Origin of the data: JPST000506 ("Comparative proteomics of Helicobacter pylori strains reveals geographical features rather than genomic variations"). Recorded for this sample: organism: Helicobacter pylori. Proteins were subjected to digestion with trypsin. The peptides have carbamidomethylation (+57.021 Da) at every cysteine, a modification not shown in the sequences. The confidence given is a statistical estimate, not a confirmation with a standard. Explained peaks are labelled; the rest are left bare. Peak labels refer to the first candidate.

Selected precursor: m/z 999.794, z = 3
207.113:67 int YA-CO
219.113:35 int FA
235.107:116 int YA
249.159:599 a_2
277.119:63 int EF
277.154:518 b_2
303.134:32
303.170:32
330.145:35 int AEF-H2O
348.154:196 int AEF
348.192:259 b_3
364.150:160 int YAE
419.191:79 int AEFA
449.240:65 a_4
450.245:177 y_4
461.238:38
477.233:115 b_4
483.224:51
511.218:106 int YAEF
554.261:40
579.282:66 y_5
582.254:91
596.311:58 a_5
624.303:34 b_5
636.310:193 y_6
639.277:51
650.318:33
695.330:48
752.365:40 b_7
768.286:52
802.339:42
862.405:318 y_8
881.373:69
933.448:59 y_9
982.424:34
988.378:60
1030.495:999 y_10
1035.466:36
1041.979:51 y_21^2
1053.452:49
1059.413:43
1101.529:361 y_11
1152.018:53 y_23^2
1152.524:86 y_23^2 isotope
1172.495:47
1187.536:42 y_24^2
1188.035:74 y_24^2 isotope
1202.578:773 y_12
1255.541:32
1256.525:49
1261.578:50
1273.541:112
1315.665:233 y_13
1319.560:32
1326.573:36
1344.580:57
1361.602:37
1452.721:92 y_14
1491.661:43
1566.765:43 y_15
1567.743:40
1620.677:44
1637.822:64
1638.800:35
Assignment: IYAEFAGYGESGDANHITAPAPEGEGAFR
ID confidence: confident
Competing matches: none close
Chemical formula: C133H189N35O45
Calculated mass: 2996.3577 Da
Intensity explained: 81%
Bonds covered: 18 of 28
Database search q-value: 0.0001
Measured neutral mass: 2996.360 Da
Residues the ladder does not order: I1-Y2, G9-A14, P22-E23, G26-R29